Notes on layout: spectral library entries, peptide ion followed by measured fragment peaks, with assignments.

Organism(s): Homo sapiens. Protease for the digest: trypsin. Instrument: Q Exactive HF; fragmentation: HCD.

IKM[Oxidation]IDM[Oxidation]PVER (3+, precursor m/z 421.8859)
101.071, 7% | 110.072, 16%
112.087, 4% [imm(R-NH3)] | 120.081, 15%
123.117, 6% | 129.102, 41%
130.087, 6% | 136.075, 6%
147.113, 7% | 158.092, 5% [y1-NH3]
169.134, 8% | 175.119, 25% [y1]
250.644, 6% [y4++] | 268.873, 12%
270.870, 10% | 284.905, 5%
286.883, 5% | 288.880, 6%
304.161, 8% [y2] | 304.870, 7%
322.878, 6% | 325.890, 5%
326.877, 4% | 327.885, 13%
345.895, 4% | 350.687, 5%
352.890, 5% | 380.888, 4%
398.855, 100% | 398.899, 5%
403.230, 8% [y3] | 416.864, 13%
447.738, 9% | 479.735, 6%
500.282, 41% [y4] | 511.787, 8%
543.782, 5% | 583.317, 4% [y5-CH4SO]
587.282, 6% | 617.331, 5% [b5]
Confidence in the match: 0.99